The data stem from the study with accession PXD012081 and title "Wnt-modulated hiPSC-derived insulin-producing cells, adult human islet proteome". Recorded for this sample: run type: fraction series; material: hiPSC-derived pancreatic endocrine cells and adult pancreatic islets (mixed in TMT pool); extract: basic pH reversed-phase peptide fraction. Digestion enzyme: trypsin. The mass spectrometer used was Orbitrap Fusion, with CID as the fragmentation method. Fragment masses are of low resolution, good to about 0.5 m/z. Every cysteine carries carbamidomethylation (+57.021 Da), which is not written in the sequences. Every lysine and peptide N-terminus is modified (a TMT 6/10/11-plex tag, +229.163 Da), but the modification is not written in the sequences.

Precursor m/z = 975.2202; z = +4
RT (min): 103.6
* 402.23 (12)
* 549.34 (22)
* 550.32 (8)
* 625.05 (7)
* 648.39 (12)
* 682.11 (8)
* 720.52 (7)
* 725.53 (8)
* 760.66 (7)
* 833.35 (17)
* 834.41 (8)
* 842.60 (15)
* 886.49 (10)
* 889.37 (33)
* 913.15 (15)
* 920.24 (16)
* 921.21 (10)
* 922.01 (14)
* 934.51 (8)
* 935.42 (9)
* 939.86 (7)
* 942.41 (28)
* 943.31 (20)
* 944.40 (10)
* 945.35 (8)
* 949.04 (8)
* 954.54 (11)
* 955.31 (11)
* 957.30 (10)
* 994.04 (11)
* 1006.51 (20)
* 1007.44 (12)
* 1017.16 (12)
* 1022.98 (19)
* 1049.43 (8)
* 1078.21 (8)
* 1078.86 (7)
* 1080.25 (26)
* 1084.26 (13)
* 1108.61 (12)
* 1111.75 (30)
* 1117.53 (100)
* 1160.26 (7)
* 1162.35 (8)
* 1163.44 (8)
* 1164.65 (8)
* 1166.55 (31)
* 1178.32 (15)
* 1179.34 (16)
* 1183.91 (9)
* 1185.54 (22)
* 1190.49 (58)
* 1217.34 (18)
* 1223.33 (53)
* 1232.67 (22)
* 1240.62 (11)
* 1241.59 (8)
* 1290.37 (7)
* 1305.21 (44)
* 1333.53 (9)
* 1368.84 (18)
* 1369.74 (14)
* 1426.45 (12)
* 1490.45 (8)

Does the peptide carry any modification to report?
Yes, it has oxidation on M11 and oxidation on M15.

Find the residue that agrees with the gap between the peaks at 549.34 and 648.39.
gap=99.05; residue=valine (V); residue mass=99.07

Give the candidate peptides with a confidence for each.
LGTDKCDNSSM(ox)SLQM(ox)GYTQGANQSGQVFGLGR (confidence 99%)

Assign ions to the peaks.
1190.49 (b17++) | 942.41 (b13++) | 1080.25 (b15++) | 549.34 (y5) | 1006.51 (b14++) | 1368.84 (b21++) | 833.35 (y8) | 920.24 (y9) | 648.39 (y6) | 1108.61 (b16++) | 402.23 (y4) | 1240.62 (b18++) | 921.21 (y9 M+1) | 1333.53 (b20++) | 682.11 (b8++) | 834.41 (y8 M+1) | 550.32 (y5 M+1) | 1162.35 (y11) | 725.53 (b9++) | 1290.37 (y13) | 625.05 (b7++)